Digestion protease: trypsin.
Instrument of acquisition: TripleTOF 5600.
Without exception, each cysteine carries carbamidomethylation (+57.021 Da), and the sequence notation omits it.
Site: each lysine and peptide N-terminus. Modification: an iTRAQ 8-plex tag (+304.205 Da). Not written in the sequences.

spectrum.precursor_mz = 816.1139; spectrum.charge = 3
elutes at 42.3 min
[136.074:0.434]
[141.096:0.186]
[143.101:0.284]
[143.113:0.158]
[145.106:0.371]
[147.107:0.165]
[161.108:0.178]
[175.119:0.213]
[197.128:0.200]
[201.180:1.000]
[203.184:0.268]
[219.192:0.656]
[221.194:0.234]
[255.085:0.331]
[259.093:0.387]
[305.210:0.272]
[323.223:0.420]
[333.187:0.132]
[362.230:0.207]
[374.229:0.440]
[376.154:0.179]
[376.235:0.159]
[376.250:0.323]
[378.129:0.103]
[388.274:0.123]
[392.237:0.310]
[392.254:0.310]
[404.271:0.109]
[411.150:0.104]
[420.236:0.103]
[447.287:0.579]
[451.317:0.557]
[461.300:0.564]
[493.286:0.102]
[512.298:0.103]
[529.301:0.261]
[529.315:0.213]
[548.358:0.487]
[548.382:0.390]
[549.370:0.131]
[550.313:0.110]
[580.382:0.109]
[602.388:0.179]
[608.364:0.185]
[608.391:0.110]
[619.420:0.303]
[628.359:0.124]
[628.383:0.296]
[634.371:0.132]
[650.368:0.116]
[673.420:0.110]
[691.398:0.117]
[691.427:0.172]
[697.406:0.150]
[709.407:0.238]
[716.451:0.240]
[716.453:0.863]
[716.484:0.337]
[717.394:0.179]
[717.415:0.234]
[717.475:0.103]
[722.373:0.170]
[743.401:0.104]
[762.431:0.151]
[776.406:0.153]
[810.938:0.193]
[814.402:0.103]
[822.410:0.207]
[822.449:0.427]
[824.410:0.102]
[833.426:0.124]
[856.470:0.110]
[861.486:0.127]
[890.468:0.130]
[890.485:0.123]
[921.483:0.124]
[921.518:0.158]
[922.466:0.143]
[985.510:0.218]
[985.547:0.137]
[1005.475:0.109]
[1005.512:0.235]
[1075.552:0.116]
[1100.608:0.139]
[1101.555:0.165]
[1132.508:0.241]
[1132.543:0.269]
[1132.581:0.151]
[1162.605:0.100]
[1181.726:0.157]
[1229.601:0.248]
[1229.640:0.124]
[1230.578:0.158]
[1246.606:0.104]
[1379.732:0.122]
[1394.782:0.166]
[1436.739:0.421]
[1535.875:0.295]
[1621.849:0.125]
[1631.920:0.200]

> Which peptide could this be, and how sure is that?
GVFTFEDEITSTVPPAK (confidence 98%)

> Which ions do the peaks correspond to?
305.210: cleaved tag; 362.230: b1; 451.317: y1; 461.300: b2; 580.382: a3; 602.388: y3-17; 608.364: b3; 619.420: y3; 691.398: b4-18; 709.407: b4; 716.453: y4; 856.470: b5; 985.547: b6; 1229.601: b8

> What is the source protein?
Ara h 8 allergen (Q6VT83), residues 2 to 18.

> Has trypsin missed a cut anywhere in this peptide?
No, none.

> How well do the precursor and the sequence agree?
Calc. m/z 816.1157, error -2.2 ppm.